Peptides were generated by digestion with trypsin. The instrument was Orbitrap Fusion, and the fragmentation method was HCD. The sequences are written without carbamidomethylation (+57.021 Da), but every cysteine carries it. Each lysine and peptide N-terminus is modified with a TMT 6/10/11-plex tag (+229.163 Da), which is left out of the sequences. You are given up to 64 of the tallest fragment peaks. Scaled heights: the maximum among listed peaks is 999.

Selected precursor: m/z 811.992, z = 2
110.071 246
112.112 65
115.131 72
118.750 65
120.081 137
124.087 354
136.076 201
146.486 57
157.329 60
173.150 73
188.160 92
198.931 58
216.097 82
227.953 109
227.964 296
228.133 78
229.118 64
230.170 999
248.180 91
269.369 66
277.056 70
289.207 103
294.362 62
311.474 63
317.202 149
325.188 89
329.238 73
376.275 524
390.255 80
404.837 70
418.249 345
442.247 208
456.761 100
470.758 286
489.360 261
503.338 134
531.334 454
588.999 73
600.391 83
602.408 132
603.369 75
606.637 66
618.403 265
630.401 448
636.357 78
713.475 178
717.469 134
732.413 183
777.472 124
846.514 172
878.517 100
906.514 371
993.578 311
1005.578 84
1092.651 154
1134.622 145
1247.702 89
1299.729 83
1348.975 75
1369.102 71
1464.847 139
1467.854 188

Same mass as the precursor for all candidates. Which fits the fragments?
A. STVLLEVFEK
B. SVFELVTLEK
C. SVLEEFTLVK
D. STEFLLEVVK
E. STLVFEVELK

Pick E, STLVFEVELK. Matched b and y fragment ions: 7 for A, 5 for B, 3 for C, 5 for D and 17 for E.

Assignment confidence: confident, 99%
Annotated peaks:
m/z 120.081: Imm-F
m/z 229.118: int EV
m/z 230.170: cleaved tag
m/z 289.207: a1+
m/z 317.202: b1+
m/z 376.275: y1+
m/z 390.255: a2+
m/z 418.249: b2+
m/z 489.360: y2+
m/z 503.338: a3+
m/z 531.334: b3+
m/z 600.391: y3-H2O+
m/z 602.408: a4+
m/z 603.369: y8++
m/z 618.403: y3+
m/z 630.401: b4+
m/z 717.469: y4+
m/z 777.472: b5+
m/z 846.514: y5+
m/z 878.517: a6+
m/z 906.514: b6+
m/z 993.578: y6+
m/z 1005.578: b7+
m/z 1092.651: y7+
m/z 1134.622: b8+
m/z 1247.702: b9+